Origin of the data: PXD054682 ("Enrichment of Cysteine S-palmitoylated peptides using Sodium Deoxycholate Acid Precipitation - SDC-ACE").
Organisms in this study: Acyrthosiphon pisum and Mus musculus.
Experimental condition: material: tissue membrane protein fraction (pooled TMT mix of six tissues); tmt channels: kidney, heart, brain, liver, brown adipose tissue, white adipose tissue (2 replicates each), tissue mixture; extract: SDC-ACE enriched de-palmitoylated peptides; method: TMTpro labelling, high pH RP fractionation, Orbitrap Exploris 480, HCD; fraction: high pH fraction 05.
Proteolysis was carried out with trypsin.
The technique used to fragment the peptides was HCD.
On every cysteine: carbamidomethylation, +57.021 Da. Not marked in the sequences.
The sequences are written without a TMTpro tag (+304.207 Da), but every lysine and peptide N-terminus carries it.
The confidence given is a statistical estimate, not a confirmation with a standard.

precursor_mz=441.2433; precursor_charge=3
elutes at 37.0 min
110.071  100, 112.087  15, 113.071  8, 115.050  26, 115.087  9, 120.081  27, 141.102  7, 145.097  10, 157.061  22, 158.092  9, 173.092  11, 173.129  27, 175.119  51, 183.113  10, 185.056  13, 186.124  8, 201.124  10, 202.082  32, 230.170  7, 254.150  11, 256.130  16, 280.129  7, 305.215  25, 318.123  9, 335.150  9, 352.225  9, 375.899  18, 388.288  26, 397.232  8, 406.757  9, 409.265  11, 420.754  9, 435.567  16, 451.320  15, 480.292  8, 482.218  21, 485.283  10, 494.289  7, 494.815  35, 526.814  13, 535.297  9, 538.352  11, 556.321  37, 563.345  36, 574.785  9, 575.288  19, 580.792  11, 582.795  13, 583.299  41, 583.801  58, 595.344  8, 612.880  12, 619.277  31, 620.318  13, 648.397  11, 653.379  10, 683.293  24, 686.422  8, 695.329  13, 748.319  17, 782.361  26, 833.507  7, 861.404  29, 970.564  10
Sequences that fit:
1. RLEHFCR, 0.99
Modified residues: only the fixed ones
Elemental formula: C51[13C]7H93N17[15N]2O14S
Error: +2.6 ppm
Intensity explained: 35%
Bond coverage: 6 of 6
From protein: FERM, ARHGEF and pleckstrin domain-containing protein 1 (Farp1, F8VPU2)
Position in protein: 663-669
Protein's organism: Mus musculus
Precursor neutral mass: 1320.708 Da
Assignments: imm H at 110.07 | imm R-17 at 112.09 | imm F at 120.08 | y1-17 at 158.09 | y1 at 175.12 | cleaved tag at 305.22 | y2-17 at 318.12 | y2 at 335.15 | b3^2 at 352.23 | b4^2 at 420.75 | p-17^3 at 435.57 | y3 at 482.22 | b5-18^2 at 485.28 | b5^2 at 494.29 | y4 at 619.28 | b3-17 at 686.42 | y5 at 748.32 | y6 at 861.40